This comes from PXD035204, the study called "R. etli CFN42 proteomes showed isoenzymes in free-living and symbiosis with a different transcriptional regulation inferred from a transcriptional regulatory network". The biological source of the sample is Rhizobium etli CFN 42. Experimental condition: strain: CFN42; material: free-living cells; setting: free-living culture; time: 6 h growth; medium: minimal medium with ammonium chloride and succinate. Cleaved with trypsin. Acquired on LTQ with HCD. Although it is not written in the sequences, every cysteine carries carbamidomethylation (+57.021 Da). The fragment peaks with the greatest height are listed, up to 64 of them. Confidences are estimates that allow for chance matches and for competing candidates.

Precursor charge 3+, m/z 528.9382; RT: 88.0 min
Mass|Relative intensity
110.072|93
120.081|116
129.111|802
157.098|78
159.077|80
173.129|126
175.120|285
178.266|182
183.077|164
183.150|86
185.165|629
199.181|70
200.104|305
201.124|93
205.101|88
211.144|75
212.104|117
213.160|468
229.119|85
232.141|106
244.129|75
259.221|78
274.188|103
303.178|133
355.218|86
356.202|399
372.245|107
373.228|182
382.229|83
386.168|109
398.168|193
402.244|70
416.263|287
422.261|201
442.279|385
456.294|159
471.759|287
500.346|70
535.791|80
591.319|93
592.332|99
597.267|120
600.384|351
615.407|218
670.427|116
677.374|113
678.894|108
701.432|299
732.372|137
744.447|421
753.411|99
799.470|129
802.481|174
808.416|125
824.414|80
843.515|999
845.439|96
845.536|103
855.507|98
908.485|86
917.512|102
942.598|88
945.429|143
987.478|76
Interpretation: AQADPNADTTALLQR [very high, 99%]
Mods: none | Mass error: +1.5 ppm | Cleavages seen: 10 of 14 | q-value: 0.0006 | Protein match: Cytochrome C oxidase, fixO chain protein (fixOf, Q2JYE1) | Residues: 185-199 | Species: Rhizobium etli | Neutral mass: 1583.793 Da
Assigned peaks: 175.120 -> y_1 | 183.077 -> b_2-NH3 | 200.104 -> b_2 | 303.178 -> y_2 | 386.168 -> b_4 | 398.168 -> internal-ADPN | 416.263 -> y_3 | 591.319 -> y_11-H2O^2 | 597.267 -> b_6 | 600.384 -> y_5 | 701.432 -> y_6 | 802.481 -> y_7 | 917.512 -> y_8